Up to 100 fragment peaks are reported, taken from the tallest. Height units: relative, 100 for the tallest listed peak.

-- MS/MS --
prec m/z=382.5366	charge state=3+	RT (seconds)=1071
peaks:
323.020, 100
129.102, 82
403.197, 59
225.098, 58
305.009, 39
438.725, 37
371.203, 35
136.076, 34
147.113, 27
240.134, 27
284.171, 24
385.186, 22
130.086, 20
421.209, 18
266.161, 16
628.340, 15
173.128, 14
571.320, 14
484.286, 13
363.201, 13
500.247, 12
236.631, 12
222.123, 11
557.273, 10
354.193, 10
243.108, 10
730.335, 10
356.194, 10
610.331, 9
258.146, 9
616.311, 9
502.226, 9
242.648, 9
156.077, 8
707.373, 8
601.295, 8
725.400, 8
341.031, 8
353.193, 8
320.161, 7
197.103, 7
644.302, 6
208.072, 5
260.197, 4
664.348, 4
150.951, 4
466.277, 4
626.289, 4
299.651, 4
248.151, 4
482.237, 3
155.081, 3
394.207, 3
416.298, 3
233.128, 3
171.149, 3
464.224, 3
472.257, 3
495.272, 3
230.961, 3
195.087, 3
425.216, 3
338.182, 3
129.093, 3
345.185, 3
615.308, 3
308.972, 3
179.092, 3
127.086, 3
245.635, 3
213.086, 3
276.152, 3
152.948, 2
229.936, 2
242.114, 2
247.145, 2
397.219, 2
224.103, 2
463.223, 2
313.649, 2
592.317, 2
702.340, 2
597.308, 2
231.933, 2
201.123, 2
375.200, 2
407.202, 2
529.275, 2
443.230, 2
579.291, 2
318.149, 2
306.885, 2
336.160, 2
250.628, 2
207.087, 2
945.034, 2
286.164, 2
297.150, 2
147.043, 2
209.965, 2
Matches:
  EKYPGSLSHK - 0.99
Modified residues: none
Molecular formula: C51H80N14O16
Precursor error: +0.3 ppm
Matched intensity: 49%
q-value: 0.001
From protein: hydroxyethylthiazole kinase (PF3D7_1239600, Q8I527)
Protein positions: 267-276
Organism: Plasmodium falciparum
Observed mass: 1144.588 Da
Stretches of unproven order: E1-K2
Peak identities: 129.102 (y1-H2O), 403.197 (b3-H2O), 371.203 (y3), 136.076 (immonium Y), 147.113 (y1), 240.134 (b2-H2O), 284.171 (y2), 130.086 (y1-NH3), 421.209 (b3), 266.161 (y2-H2O), 628.340 (y6), 571.320 (y5), 484.286 (y4), 363.201 (y7++), 500.247 (b9++), 557.273 (b5-H2O), 354.193 (y7-H2O++), 610.331 (y6-H2O), 258.146 (b2), 242.648 (y4++), 725.400 (y7), 353.193 (y3-H2O), 644.302 (b6-H2O), 466.277 (y4-H2O), 425.216 (int SLSH), 338.182 (int LSH), 242.114 (int PGS), 224.103 (int PGS-H2O), 579.291 (int PGSLSH), 250.628 (b4-H2O++), 286.164 (y5++)

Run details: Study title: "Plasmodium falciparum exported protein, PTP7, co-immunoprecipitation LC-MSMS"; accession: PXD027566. Species of origin: Plasmodium falciparum 3D7. Sample details: material: infected red blood cells, mid-trophozoite stage; genotype: PTP7-GFP endogenous tag; treatment: GFP-Trap pull-down of PTP7-GFP; time: mid-trophozoite stage; medium: RPMI 1640 with human serum and AlbuMAX II, human red blood cells; extract: co-immunoprecipitation eluate (GFP-Trap). Proteins were subjected to digestion with trypsin. Mass spectrometer used: Q Exactive HF.